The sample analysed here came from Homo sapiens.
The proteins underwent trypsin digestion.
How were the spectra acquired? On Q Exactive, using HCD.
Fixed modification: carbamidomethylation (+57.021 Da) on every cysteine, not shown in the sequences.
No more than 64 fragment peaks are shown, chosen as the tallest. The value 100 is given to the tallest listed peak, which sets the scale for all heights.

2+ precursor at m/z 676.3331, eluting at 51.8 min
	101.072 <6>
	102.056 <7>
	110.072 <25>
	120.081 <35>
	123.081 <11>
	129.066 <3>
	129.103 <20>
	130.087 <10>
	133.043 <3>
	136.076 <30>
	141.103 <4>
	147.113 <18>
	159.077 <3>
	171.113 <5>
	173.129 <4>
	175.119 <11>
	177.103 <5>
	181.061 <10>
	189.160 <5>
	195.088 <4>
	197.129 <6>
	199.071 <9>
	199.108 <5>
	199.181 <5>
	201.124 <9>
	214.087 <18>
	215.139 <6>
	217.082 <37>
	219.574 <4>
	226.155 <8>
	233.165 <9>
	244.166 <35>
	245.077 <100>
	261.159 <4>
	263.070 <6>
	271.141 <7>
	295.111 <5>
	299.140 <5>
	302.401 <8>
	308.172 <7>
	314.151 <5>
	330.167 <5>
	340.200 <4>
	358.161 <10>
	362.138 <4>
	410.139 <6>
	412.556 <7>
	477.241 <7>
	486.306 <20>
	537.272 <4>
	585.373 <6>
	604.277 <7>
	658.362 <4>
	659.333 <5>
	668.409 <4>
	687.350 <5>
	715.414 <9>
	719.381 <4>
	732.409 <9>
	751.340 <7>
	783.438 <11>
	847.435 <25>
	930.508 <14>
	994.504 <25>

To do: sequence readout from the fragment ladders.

At charge 2+, a precursor m/z of 676.3331 gives a neutral mass of 1350.652 Da.

y series, C-terminal residue first, counted from water plus a proton (19.018):
y1 147.113: +128.095 = K
y2 244.166: +97.053 = P
y(n) 486.306: +242.140 = tentatively E + L/I, or K + N, order unknown
y(n) 585.373: +99.067 = V
y(n) 732.409: +147.036 = M(+15.99)
y(n) 847.435: +115.026 = D
y(n) 994.504: +147.069 = F
Going from the last y ion to the whole peptide (MH+): 357.15 = unidentified residues

b series, N-terminal residue first, counted from a proton (1.007):
b2 245.077: +244.070 = tentatively D + E, or M(+15.99) + P, order unknown
b3 358.161: +113.084 = L/I

These steps get as far as {244.070}LFDM[Oxidation]V{242.140}PK, leaving the gaps open. L stands for leucine or isoleucine, which have the same mass.

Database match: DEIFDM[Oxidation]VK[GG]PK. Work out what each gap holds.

Gap 244.070 -> DE (244.070)
Gap 242.140 -> K[GG] (242.138)
The peptide's calculated mass is 1350.649 Da.

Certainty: 0.99
Peaks accounted for: 102.056 imm. E, 120.081 imm. F, 129.103 y(1)-H2O+, 130.087 y(1)-NH3+, 147.113 y(1)+, 217.082 a(2)+, 226.155 y(2)-H2O+, 233.165 internal IF-CO, 244.166 y(2)+, 245.077 b(2)+, 261.159 internal IF, 263.070 internal DM[Oxidation], 330.167 a(3)+, 340.200 internal K[GG]P, 358.161 b(3)+, 362.138 internal DM[Oxidation]V, 410.139 internal FDM[Oxidation], 486.306 y(3)+, 585.373 y(4)+, 604.277 internal DM[Oxidation]VK[GG], 668.409 y(5)-CH4SO+, 732.409 y(5)+, 783.438 y(6)-CH4SO+, 847.435 y(6)+, 930.508 y(7)-CH4SO+, 994.504 y(7)+